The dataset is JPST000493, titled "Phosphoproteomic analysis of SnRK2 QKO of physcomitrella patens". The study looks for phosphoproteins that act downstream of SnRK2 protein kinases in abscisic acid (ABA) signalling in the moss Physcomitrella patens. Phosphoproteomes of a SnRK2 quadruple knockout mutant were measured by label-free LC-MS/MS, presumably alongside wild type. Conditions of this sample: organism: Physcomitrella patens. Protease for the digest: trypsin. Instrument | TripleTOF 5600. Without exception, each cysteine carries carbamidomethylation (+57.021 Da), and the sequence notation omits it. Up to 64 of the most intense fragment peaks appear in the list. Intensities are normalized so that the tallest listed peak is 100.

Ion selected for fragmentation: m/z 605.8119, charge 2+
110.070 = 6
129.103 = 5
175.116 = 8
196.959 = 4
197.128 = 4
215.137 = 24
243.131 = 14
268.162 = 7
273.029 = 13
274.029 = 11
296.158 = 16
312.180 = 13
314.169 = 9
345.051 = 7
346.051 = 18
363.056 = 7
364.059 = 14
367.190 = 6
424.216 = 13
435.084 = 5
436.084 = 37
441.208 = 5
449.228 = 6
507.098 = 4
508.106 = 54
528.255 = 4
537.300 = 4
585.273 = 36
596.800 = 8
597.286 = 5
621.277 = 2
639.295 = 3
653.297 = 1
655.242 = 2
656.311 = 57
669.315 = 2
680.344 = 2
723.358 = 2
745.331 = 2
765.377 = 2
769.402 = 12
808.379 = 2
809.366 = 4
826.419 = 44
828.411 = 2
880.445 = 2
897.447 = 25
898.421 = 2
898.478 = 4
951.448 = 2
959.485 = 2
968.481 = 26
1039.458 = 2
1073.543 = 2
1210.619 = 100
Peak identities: [(175.116, "y1 +R"), (312.180, "y2 +H"), (528.255, "y4 +SE"), (585.273, "y5 +G"), (656.311, "y6 +A"), (769.402, "y7 +L"), (826.419, "y8 +G"), (897.447, "y9 +A"), (449.228, "y9²⁺"), (968.481, "y10 +A"), (243.131, "b2 +EL"), (314.169, "b3 +A"), (639.295, "y6-NH3"), (880.445, "y9-NH3"), (951.448, "y10-NH3"), (296.158, "b3-H2O"), (424.216, "b5-H2O"), (537.300, "b6-H2O"), (215.137, "a2"), (596.800, "precursor-H2O²⁺"), (1210.619, "precursor"), (110.070, "Imm-H")]
Sequence: ELAAGLAGSEHR
Certainty: firm
Formula: C50H83N17O18
Error: -0.8 ppm
Matched intensity: 64%
Neutral mass: 1209.609 Da
Residues the ladder does not order: E1-L2, S9-E10